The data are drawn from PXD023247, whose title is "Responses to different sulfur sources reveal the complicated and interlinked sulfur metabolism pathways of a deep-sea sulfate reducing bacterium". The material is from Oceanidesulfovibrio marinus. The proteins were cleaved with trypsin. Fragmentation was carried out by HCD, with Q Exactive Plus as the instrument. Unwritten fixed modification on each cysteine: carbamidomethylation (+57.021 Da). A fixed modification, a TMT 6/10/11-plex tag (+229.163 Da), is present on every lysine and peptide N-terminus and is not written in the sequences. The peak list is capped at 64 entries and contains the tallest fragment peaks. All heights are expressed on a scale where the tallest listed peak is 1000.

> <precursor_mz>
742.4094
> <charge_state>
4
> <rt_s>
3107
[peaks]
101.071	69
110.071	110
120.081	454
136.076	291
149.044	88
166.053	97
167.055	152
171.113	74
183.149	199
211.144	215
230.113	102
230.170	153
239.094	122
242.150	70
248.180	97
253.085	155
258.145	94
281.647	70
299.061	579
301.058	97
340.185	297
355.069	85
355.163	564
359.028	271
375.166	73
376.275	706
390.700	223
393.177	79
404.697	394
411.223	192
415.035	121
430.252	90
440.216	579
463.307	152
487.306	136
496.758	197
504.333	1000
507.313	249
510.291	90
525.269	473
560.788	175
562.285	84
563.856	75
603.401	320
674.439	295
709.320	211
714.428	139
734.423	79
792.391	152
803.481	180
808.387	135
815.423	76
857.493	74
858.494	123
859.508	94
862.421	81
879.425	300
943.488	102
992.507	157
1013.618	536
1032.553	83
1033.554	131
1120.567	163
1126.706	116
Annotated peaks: y1 +K = 376.275, y2 +Q = 504.333, y3 +V = 603.401, y4 +A = 674.439, y5 +E = 803.481, y7 +PL = 1013.618, y7++ = 507.313, y8 +L = 1126.706, y8++ = 563.856, b3 +M(ox)AN = 562.285, b4 +M(ox) = 709.320, b5 +V = 808.387, b6 +A = 879.425, b7 +L = 992.507, b9 +GA = 1120.567, y2-NH3 = 487.306, b6-CH4SO = 815.423, int. ATG = 230.113, int. ALG = 242.150, int. TGV = 258.145, int. PLE = 340.185, int. YTQ-H2O = 375.166, int. YTQ = 393.177, int. PLEA = 411.223, int. PLEAV = 510.291, immonium Q = 101.071, immonium Y = 136.076, tag ion = 230.170
Assignment: M(ox)ANM(ox)VALGAYTQATGVLPLEAVQK - secure
Molecular formula: C125[13C]8H222N30[15N]2O39S2
Calculated monoisotopic mass: 2965.6022 Da
Precursor mass error: +2.1 ppm
Share of listed intensity explained: 48%
Backbone bonds with an ion: 13 of 23
Taxon: Oceanidesulfovibrio marinus
Stretches of unproven order: M1-N3, G8-A9, Y10-V16, P18-L19